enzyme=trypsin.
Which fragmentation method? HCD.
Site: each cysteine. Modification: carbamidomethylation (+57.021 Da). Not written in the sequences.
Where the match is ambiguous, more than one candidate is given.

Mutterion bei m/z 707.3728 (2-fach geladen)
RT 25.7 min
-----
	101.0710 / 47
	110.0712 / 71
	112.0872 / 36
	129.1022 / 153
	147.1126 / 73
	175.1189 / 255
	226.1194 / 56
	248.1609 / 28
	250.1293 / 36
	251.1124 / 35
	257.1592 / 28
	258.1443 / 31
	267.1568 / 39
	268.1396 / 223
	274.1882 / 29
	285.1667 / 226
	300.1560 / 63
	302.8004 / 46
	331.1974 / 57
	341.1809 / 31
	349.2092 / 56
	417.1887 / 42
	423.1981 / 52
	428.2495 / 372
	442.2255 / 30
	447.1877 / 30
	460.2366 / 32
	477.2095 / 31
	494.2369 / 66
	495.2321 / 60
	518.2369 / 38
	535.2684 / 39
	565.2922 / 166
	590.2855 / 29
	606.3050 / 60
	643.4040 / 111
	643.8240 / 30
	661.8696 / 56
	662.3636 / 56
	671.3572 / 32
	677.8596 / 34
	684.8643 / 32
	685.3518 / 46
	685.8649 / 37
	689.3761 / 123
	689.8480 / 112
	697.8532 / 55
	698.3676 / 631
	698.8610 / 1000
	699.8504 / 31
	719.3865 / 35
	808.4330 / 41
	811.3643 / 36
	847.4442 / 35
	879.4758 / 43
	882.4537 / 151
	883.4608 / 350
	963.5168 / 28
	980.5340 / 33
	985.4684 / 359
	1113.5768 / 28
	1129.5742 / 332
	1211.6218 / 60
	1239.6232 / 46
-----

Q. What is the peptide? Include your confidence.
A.
* QRPGQQIATCVR: 99%

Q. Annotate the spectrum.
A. 101.0710 (a1) | 112.0872 (R-NH3 immonium) | 175.1189 (y1) | 257.1592 (y2-NH3) | 267.1568 (b2-H2O) | 268.1396 (b2-NH3) | 274.1882 (y2) | 285.1667 (b2) | 417.1887 (y3-NH3) | 518.2369 (y4-NH3) | 535.2684 (y4) | 565.2922 (y10²⁺) | 606.3050 (y5) | 698.3676 (prec-H2O²⁺) | 698.8610 (prec-NH3²⁺) | 719.3865 (y6) | 808.4330 (b7) | 847.4442 (y7) | 879.4758 (b8) | 963.5168 (b9-NH3) | 980.5340 (b9) | 1129.5742 (y10) | 1239.6232 (b11)

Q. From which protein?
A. Cold shock domain-containing protein E1 (Csde1, Q91W50), residues 497 to 508.